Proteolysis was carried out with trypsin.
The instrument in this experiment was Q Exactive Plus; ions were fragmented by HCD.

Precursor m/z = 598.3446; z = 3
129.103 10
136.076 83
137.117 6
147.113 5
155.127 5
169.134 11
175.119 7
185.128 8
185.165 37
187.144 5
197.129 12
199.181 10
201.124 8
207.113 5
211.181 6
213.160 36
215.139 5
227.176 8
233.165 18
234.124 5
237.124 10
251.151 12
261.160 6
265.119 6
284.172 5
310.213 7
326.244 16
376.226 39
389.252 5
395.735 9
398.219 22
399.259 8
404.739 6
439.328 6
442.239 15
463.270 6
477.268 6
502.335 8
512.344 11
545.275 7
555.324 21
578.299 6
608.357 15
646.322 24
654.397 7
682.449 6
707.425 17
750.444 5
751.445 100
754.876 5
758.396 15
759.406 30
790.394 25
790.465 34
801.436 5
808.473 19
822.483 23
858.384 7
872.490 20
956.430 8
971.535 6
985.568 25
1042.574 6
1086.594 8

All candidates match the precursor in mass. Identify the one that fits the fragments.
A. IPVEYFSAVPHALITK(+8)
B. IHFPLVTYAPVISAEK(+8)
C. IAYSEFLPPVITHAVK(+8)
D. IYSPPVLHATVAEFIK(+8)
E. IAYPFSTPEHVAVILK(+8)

B
Counting the matched b and y ions gives 2 for A, 17 for B, 2 for C, 1 for D and 2 for E.

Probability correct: 0.99
Fragment assignments: y(7) (751.445) | imm Y (136.076) | y(7)²⁺ (376.226) | internal LV-CO (185.165) | internal LV (213.160) | b(7)-H2O (790.465) | y(8) (822.483) | b(3) (398.219) | y(5) (555.324) | b(7) (808.473) | b(6) (707.425) | b(5) (608.357) | y(4) (442.239) | b(2) (251.151) | internal PV (197.129) | internal PV-CO (169.134) | internal TY-CO (237.124) | b(7)-H2O²⁺ (395.735) | internal VT (201.124) | y(10) (1086.594) | y(6) (654.397) | internal PLV (310.213) | y(1)-H2O (137.117) | internal TY (265.119) | b(8) (971.535) | internal LVTY (477.268) | b(9) (1042.574) | b(7)²⁺ (404.739) | y(2) (284.172) | y(1) (155.127)